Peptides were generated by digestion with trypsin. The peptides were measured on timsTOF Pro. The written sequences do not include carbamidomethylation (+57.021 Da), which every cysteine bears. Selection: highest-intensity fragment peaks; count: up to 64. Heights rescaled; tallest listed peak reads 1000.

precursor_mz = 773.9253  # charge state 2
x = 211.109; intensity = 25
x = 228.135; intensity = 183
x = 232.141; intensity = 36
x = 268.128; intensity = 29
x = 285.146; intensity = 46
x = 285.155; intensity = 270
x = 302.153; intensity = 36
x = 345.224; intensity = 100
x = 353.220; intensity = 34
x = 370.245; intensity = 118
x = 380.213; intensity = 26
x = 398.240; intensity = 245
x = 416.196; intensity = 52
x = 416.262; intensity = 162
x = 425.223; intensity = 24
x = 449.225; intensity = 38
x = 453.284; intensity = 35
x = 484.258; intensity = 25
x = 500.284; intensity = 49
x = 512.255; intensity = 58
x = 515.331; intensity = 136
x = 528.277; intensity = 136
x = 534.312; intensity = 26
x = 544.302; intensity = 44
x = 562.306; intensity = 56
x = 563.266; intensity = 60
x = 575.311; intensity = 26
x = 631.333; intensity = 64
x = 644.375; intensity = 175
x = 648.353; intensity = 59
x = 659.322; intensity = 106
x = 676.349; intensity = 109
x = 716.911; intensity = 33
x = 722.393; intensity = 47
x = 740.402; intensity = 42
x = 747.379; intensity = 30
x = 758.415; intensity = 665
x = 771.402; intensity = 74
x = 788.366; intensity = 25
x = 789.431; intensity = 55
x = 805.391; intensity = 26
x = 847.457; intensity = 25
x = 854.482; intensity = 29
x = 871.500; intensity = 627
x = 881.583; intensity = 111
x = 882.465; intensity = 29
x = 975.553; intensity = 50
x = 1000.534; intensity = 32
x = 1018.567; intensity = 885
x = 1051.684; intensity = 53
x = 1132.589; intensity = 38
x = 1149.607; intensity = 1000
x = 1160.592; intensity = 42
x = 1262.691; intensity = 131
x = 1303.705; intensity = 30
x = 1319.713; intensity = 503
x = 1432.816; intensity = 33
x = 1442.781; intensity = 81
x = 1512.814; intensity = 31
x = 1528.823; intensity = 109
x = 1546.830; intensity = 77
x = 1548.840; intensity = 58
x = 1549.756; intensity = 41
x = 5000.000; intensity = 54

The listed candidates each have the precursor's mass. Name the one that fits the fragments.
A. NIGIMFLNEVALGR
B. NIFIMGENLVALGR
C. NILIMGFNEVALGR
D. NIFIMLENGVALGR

(A)

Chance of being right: 99%
Annotation: y2 (232.141), y3 (345.224), y4 (416.262), y5 (515.331), y6 (644.375), y7 (758.415), y8 (871.500), y9 (1018.567), y10 (1149.607), y10^2 (575.311), y11 (1262.691), y12 (1319.713), y13^2 (716.911), b2 (228.135), b3 (285.155), b4 (398.240), b6 (676.349), b7 (789.431), y7-H2O (740.402), y8-NH3 (854.482), y10-NH3 (1132.589), b2-NH3 (211.109), b3-NH3 (268.128), b5-NH3 (512.255), b6-NH3 (659.322), a4 (370.245), a6 (648.353), internal GIM (302.153), internal GIMF (449.225)